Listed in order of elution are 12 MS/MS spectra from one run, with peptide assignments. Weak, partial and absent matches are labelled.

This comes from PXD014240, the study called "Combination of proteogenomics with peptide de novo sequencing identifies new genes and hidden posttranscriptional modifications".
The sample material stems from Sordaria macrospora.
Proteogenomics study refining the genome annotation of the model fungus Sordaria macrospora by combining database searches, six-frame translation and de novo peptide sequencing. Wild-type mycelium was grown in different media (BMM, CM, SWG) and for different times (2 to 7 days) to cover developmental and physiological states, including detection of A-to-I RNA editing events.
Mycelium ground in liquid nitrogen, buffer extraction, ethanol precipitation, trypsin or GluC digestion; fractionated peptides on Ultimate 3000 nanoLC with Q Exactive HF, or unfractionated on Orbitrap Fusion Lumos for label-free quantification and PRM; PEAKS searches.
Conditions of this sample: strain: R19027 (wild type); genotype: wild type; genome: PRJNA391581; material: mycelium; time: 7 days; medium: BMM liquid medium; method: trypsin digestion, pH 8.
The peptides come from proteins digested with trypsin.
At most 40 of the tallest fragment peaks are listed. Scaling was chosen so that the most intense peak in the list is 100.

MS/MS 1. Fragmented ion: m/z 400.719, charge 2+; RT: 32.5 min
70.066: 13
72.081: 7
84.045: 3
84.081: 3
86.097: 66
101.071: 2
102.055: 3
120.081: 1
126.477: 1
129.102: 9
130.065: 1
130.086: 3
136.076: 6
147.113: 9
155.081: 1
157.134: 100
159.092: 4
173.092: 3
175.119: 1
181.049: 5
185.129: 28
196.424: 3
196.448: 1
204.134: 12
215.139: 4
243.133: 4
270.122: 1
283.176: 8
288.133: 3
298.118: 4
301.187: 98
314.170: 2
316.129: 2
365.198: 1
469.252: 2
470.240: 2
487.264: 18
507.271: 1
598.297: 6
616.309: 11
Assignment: ALEWPGK (confident, 99%)
Molecular formula: C38H57N9O10; Source protein: Carboxypeptidase (SMACR_01911, A0A8S8ZX07); Specificity: one end was not made by the enzyme
Matched peaks:
a2	157.134
y3	301.187
immonium L/I	86.097
b2	185.129
y4	487.264
immonium P	70.066
y2	204.134
y5	616.309
y1	147.113
y1-H2O	129.102
y3-H2O	283.176
y5-H2O	598.297
LE internal	243.133
immonium W	159.092
EW-H2O internal	298.118
LE-CO internal	215.139
y1-NH3	130.086
immonium E-H2O	84.045
EW-CO internal	288.133
immonium K-NH3	84.081
immonium E	102.055
y4-NH3	470.240
b3	314.170
EW internal	316.129
y4-H2O	469.252
PG internal	155.081
y6 2+	365.198

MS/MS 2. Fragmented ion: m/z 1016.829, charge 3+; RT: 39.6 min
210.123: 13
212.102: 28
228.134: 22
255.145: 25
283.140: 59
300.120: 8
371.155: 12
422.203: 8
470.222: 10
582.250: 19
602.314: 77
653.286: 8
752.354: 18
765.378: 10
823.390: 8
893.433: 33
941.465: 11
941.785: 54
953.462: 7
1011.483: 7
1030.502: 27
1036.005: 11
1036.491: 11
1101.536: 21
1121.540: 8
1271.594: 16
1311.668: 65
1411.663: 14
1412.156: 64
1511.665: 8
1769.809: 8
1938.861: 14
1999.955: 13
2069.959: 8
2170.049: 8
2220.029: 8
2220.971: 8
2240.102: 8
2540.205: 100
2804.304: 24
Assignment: QVPGGAPSDAVATESNQQPIAHGAYPGTAEK (probable, 90%)
Molecular formula: C130H202N38O47; Source protein: RRM domain-containing protein (SMACR_00702, A0A8S8ZWS9); Specificity: one end was not made by the enzyme
Matched peaks:
y6	602.314
y13	1311.668
PGGA internal	283.140
y9	893.433
PGG internal	212.102
y10	1030.502
y29-NH3	2804.304
b2	228.134
y11	1101.536
b2-H2O	210.123
APSD internal	371.155
PSDAV internal	470.222
y7	765.378
PSD internal	300.120
y22	2240.102
b5-NH3	422.203
y20	2069.959

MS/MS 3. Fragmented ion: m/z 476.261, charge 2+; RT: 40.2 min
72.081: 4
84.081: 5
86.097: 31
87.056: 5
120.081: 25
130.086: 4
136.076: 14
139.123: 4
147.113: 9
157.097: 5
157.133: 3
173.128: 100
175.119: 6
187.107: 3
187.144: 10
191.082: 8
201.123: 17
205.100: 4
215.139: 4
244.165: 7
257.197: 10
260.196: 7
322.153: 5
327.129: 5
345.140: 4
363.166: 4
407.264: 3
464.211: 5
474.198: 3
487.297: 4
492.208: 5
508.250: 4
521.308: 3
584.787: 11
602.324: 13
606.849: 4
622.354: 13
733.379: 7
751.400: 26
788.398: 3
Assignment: SLETNFLK (confident, 99%)
Molecular formula: C43H70N10O14; Source protein: AAA+ ATPase domain-containing protein (SMACR_00315, A0A8S9A1C7); Specificity: one end was not made by the enzyme
Matched peaks:
a2	173.128
immonium L/I	86.097
y6	751.400
immonium F	120.081
b2	201.123
y5	622.354
y1	147.113
y6-H2O	733.379
y2	260.196
ETNF internal	492.208
ETN-H2O internal	327.129
immonium K-NH3	84.081
immonium N	87.056
y1-NH3	130.086
ETN internal	345.140
TNF internal	363.166
y3	407.264
y4	521.308

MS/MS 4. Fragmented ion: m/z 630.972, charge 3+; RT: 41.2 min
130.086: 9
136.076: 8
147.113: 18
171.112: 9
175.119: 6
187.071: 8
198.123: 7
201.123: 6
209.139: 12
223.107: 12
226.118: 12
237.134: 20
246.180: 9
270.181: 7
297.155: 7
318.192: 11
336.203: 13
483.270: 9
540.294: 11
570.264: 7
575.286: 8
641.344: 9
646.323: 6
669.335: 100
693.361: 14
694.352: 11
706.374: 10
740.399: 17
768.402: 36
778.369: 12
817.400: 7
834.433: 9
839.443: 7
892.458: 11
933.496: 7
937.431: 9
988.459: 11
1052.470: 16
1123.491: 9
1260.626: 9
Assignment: HVVFGEVADDQ(+0.98)SM(+15.99)NVVK (likely, 70%); HVVFGEVADDQSM(+15.99)N(+0.98)VVK (unlikely, 25%)
The peaks do not settle the modification site.
Source protein: Peptidyl-prolyl cis-trans isomerase (SMACR_01404, A0A8S8ZUD7)
Matched peaks under the best match:
b6	669.335
b7	768.402
b2	237.134
y1	147.113
y6	693.361
b3	336.203
a2	209.139
b5	540.294
y9-CH4SO	988.459
b3-H2O	318.192
b4	483.270
y8	937.431
y1-NH3	130.086
a6	641.344
y10	1123.491
y2	246.180
VA internal	171.112
GE internal	187.071
b8	839.443

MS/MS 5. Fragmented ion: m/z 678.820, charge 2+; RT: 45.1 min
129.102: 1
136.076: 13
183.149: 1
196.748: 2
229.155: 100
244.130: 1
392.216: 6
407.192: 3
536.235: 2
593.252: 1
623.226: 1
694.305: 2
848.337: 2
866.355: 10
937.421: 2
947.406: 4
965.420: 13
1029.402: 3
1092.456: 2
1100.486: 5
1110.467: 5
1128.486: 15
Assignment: KDYEGTGDVYPL (confident, 99%)
Molecular formula: C61H89N13O22; Source protein: APP protein (app, Q50JB7); Specificity: one end was not made by the enzyme
Matched peaks:
y2	229.155
b10	1128.486
immonium Y	136.076
b9	965.420
b8	866.355
y3	392.216
b10-H2O	1110.467
a10	1100.486
b9-H2O	947.406
b3	407.192
a9	937.421
b8-H2O	848.337
b6	694.305
b4	536.235
b2	244.130
b5	593.252

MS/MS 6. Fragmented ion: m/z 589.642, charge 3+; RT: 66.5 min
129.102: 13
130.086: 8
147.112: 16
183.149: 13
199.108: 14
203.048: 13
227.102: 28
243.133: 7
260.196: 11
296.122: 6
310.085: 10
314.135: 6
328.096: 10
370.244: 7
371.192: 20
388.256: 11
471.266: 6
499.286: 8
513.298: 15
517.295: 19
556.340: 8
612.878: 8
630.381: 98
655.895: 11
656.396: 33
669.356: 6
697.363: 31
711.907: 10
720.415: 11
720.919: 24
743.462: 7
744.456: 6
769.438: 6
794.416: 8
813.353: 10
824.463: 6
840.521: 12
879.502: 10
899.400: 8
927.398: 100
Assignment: C(+39.99)SPESIRNPIIEQLK (likely, 70%)
Matched peaks:
b8	927.398
y5	630.381
PESIRN internal	697.363
PE internal	227.102
IEQ internal	371.192
y4	517.295
y1	147.112
PE-CO internal	199.108
a2	203.048
y1-H2O	129.102
y7	840.521
y3	388.256
y2	260.196
y12 2+	720.415
y11 2+	655.895
b7	813.353
b3-H2O	310.085
b3	328.096
y12-NH3 2+	711.907
a8	899.400
y1-NH3	130.086
y4-H2O	499.286
IE internal	243.133
y3-H2O	370.244
y6	743.462
SPE-H2O internal	296.122
SIRN internal	471.266
SPE internal	314.135

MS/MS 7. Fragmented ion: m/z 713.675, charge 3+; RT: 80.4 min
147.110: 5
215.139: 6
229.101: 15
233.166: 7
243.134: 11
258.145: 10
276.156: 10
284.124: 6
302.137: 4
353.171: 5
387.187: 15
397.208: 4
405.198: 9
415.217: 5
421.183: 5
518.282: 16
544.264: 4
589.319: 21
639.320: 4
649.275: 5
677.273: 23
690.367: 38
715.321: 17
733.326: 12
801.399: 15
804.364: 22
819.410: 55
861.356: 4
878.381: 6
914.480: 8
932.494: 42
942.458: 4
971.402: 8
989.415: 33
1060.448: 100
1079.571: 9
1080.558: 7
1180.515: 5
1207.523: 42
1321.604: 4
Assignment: C(+39.99)LPADHPSQAFLETALEEK (likely, 70%)
Matched peaks:
b10	1060.448
y7	819.410
b11	1207.523
y8	932.494
y6	690.367
b9	989.415
b6	677.273
y5	589.319
y4	518.282
y3-H2O	387.187
a2	229.101
y7-H2O	801.399
LE internal	243.134
y2	276.156
y2-H2O	258.145
y3	405.198
y9	1079.571
b9-H2O	971.402
y8-H2O	914.480
PAD internal	284.124
LE-CO internal	215.139
a6	649.275
LETA internal	415.217
PADH internal	421.183
b8	861.356
ETA internal	302.137
LPAD internal	397.208

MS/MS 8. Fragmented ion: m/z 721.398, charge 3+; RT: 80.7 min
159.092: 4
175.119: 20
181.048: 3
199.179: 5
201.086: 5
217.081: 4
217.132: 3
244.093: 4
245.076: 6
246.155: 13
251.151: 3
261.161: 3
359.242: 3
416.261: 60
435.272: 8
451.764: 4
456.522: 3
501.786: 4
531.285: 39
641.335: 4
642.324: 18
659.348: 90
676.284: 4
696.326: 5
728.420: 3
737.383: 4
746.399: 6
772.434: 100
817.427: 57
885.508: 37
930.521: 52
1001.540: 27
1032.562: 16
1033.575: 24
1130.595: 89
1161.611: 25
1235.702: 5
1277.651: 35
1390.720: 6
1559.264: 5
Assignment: AILHPNGNIAEFLLQDGLAR (confident, 99%)
Molecular formula: C97H156N28O28; Source protein: Probable endonuclease LCL3 (SMACR_05033, A0A8S9A2R0); Specificity: one end was not made by the enzyme
Matched peaks:
y7	772.434
y6	659.348
b11	1130.595
y4	416.261
b8	817.427
b9	930.521
y5	531.285
y8	885.508
b12	1277.651
b10	1001.540
y10	1161.611
y1	175.119
y6-NH3	642.324
y2	246.155
b4	435.272
b13	1390.720
AE internal	201.086
QD internal	244.093
y6-H2O	641.335
y3	359.242
LH internal	251.151
FL internal	261.161

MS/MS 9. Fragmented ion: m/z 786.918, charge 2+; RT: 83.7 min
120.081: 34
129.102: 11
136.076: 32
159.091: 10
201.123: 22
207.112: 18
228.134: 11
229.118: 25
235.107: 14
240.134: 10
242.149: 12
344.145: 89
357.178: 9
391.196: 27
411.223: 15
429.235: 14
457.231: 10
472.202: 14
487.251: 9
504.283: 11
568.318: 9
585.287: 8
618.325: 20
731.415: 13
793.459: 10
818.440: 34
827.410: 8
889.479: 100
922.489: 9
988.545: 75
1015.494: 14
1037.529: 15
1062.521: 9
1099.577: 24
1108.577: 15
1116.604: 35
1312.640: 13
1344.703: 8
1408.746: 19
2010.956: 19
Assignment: IDDLQVASLNLFD(-18.01)K (probable, 90%)
Molecular formula: C71H113N17O23; Source protein: Iron-sulfur cluster biogenesis chaperone, mitochondrial (SMACR_03781, A0A8S8ZHR6)
Matched peaks:
y8	889.479
b3	344.145
y9	988.545
y10	1116.604
y7	818.440
immonium F	120.081
y3	391.196
b2	229.118
y10-NH3	1099.577
a2	201.123
y5	618.325
DDLQ internal	472.202
a4	429.235
y6	731.415
LQ internal	242.149
QV internal	228.134
y1-H2O	129.102
y4	504.283
b4	457.231
y4-NH3	487.251
DLQ internal	357.178
b5	585.287
y12	1344.703

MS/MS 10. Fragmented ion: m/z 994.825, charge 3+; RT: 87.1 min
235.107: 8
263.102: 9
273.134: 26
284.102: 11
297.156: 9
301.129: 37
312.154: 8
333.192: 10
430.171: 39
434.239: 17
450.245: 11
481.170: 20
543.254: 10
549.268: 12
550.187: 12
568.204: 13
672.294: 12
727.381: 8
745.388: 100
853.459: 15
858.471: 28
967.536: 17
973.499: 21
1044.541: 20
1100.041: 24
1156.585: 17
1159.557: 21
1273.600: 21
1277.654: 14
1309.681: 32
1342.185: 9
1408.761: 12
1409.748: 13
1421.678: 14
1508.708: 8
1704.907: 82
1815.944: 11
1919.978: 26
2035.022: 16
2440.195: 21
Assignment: NWELELYDSQPAQVGGIDKEFIFAGR (probable, 90%)
Molecular formula: C136H200N34O42; Source protein: Vacuolar aminopeptidase 1 (SMACR_04402, A0A8S8ZKZ4); Specificity: one end was not made by the enzyme
Matched peaks:
y16	1704.907
b3	430.171
b2	301.129
y12	1309.681
y18	1919.978
a2	273.134
y22	2440.195
y8	967.536
y19	2035.022
y13	1408.761
b5	672.294
y17-NH3	1815.944
b2-NH3	284.102
y4	450.245
b4	543.254
QPA internal	297.156

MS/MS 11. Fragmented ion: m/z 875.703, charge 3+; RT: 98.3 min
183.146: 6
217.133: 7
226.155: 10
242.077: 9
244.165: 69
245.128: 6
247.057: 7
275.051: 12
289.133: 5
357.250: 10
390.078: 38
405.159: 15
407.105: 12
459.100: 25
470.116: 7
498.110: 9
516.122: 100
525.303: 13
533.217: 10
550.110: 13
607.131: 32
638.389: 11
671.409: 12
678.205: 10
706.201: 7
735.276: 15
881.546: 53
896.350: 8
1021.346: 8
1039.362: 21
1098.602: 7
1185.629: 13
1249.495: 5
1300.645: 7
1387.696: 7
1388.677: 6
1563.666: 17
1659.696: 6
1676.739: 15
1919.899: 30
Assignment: C(+39.99)MDC(+57.02)GVPFC(+57.02)QSDSGC(+57.02)PISNIIPK (likely, 75%)
Matched peaks:
y2	244.165
y8	881.546
b3	390.078
b5	607.131
y17	1919.899
PFC(+57.02) internal	405.159
PFC(+57.02)QSD internal	735.276
PISNI internal	525.303
b4	550.110
y11	1185.629
MDC(+57.02) internal	407.105
b2	275.051
y6	671.409
PISNII internal	638.389
y3	357.250
y2-H2O	226.155
PFC(+57.02)Q internal	533.217
a6	678.205
PF-CO internal	217.133
y10	1098.602
y12	1300.645
y13	1387.696
a2	247.057
b6	706.201
PF internal	245.128

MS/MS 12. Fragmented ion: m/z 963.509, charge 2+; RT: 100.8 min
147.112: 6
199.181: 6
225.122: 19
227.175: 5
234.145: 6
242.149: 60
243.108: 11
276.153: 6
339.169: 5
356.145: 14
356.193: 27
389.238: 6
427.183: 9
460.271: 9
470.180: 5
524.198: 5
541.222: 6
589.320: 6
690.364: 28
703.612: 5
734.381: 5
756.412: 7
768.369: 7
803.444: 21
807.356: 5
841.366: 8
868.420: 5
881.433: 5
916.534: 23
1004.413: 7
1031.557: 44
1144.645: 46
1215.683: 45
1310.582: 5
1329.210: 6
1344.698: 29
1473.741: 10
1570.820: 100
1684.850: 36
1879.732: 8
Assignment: IQNPEEALDLITEAIEK (confident, 99%)
Molecular formula: C84H140N20O31; Source protein: Enolase (SMACR_00379, A0A8S8ZQ61); Specificity: one end was not made by the enzyme
Matched peaks:
y14	1570.820
b2	242.149
y10	1144.645
y11	1215.683
y9	1031.557
y15	1684.850
y6	690.364
b3	356.193
y8	916.534
y7	803.444
b2-NH3	225.122
PEE internal	356.145
QN internal	243.108
y13	1473.741
y4	460.271
PEEA internal	427.183
y2	276.153
y5	589.320
y3	389.238
y1	147.112
LI-CO internal	199.181
b3-NH3	339.169
LI internal	227.175